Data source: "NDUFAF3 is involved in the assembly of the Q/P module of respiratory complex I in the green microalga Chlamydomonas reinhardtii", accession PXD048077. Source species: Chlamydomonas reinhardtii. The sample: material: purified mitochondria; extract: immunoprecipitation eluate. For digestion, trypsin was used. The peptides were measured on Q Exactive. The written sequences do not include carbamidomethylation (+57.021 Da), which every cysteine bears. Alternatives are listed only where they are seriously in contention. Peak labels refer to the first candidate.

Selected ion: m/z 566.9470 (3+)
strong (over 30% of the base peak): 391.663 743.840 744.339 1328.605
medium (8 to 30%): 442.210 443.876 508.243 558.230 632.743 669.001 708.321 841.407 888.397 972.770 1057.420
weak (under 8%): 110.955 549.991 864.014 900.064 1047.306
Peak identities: y6 (841.407), y8++ +SS (508.243), y11 +PSE (1328.605), y12++ +S (708.321), y13++ +A (743.840), y13++ M+1 (744.339)
Peptide matches:
* IVASPSESSSHWQQR	90%
Elemental formula: C72H111N23O25 | Calculated monoisotopic mass: 1697.8121 Da | Precursor mass error: +4.1 ppm | Intensity explained: 55% | Bonds covered: 5 of 14 | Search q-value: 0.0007